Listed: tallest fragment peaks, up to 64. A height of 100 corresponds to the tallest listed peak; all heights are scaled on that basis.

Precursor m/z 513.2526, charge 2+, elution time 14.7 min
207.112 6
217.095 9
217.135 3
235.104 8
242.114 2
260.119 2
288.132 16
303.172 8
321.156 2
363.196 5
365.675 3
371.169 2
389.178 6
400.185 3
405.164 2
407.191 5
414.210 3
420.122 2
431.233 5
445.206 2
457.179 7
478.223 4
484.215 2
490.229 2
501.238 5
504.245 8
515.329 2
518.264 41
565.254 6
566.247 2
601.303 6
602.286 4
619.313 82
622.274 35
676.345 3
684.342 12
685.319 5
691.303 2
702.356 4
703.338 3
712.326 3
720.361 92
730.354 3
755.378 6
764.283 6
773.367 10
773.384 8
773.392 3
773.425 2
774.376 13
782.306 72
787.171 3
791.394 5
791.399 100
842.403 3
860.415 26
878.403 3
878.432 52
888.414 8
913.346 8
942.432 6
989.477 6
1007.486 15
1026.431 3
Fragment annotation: 791.399: y7+ | 720.361: y6+ | 619.313: y5+ | 878.432: y8+ | 518.264: y4+ | 860.415: y8-H2O+ | 288.132: b3-H2O+ | 774.376: y7-NH3+ | 217.095: b2-H2O+ | 504.245: prec-H2O++ | 303.172: y2+ | 235.104: b2+ | 601.303: y5-H2O+ | 389.178: b4-H2O+ | 207.112: a2+ | 431.233: y3+ | 407.191: b4+ | 501.238: y4-NH3+ | 602.286: y5-NH3+ | 702.356: y6-H2O+ | 414.210: y3-NH3+ | 703.338: y6-NH3+ | 773.392: y7-H2O+ | 490.229: b5-H2O+
Proposed peptide: FSATTSQQR (confidence 99%)
Molecular formula: C42H68N14O16
Theoretical neutral mass: 1024.4938 Da
Explained intensity: 64%
Taxon: Caulobacter vibrioides
Observed mass: 1024.491 Da

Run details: This sample is of Caulobacter vibrioides NA1000 origin. Experimental condition: strain: NA1000; medium: PYE. Protein cleavage by trypsin. The mass spectrometer was timsTOF Pro.